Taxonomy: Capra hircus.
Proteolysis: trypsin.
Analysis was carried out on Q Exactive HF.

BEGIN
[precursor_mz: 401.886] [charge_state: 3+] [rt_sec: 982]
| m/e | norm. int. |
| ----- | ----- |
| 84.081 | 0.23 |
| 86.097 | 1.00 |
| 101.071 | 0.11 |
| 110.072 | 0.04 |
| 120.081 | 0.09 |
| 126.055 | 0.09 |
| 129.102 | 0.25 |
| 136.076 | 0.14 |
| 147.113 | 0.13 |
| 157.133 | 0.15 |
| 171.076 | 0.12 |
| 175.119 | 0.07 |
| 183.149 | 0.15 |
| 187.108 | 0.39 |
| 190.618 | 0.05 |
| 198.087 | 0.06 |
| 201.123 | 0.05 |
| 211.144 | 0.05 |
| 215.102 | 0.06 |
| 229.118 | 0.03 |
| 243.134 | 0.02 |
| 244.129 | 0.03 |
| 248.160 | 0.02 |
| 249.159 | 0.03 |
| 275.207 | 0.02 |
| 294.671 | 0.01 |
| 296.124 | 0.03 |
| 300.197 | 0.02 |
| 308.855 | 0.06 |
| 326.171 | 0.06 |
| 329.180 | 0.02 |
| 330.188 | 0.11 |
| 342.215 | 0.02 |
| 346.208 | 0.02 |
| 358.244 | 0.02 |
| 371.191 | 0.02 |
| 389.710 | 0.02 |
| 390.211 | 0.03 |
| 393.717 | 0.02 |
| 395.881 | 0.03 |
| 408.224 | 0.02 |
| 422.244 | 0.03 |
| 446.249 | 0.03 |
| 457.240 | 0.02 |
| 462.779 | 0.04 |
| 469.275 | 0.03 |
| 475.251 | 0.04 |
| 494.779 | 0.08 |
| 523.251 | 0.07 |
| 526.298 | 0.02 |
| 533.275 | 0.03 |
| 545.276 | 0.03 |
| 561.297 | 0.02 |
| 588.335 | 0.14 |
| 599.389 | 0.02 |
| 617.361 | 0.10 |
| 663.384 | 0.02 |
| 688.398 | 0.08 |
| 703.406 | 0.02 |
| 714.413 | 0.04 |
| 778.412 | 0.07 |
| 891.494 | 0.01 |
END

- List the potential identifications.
  QSPIDLQM[+15.9949]KK
Match probability: 0.99

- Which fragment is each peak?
  immonium K-NH3 at 84.081 | immonium L/I at 86.097 | a1 at 101.071 | y1-H2O at 129.102 | y1 at 147.113 | b2-H2O at 198.087 | y2 at 275.207 | b3-NH3 at 296.124 | int PID at 326.171 | y8^3 at 330.188 | y3-CH4SO at 358.244 | y6^2 at 389.710 | precursor-H2O^3 at 395.881 | b4-H2O at 408.224 | y3 at 422.244 | y7^2 at 446.249 | y8-CH4SO^2 at 462.779 | y8^2 at 494.779 | b5-H2O at 523.251 | y4-NH3 at 533.275 | y5-CH4SO at 599.389 | y5 at 663.384 | y6-CH4SO at 714.413 | y6 at 778.412 | y7 at 891.494